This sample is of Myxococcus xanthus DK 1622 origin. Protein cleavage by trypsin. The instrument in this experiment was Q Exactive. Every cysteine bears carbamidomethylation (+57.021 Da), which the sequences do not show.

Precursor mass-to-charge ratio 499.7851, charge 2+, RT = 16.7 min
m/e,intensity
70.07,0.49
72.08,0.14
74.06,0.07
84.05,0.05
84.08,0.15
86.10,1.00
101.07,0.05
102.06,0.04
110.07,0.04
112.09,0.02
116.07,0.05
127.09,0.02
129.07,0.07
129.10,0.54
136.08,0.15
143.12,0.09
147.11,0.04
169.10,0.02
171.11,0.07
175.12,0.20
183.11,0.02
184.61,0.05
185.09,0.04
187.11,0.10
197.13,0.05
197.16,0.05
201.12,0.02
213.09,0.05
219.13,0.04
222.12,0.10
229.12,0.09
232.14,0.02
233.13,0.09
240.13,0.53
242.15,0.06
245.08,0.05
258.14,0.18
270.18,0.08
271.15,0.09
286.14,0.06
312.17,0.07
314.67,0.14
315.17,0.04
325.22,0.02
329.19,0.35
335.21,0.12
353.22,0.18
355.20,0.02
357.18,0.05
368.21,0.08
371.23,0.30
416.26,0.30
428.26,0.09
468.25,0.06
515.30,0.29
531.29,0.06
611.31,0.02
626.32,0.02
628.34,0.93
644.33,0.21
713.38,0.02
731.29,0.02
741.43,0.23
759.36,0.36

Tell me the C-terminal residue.
R, arginine.

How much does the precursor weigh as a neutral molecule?
A neutral mass of 997.556 Da follows from (m/z − 1.00728) × 2.

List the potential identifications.
EKLPDGLAR (firm, 99%)

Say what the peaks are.
imm P at 70.07, imm E-H2O at 84.05, imm K-NH3 at 84.08, imm L/I at 86.10, a(1) at 102.06, imm R-NH3 at 112.09, int(GL-CO) at 143.12, int(GL) at 171.11, y(1) at 175.12, int(PD-CO) at 185.09, int(PD) at 213.09, b(2)-H2O at 240.13, int(GLA) at 242.15, b(2) at 258.14, int(DGL) at 286.14, y(6) 2+ at 314.67, b(3)-H2O at 353.22, int(DGLA) at 357.18, b(7)-H2O 2+ at 368.21, b(3) at 371.23, y(4) at 416.26, y(5) at 531.29, y(6)-NH3 at 611.31, y(6) at 628.34, y(7) at 741.43

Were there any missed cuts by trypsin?
The sequence shows 1: after K2.

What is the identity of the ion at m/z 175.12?
The identity of the m/z 175.12 peak is y(1): the last residue (R), charge 1+.

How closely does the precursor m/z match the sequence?
Since the calculated m/z is 499.7851, the error works out to 0.0 ppm.

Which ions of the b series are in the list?
b2 and b3.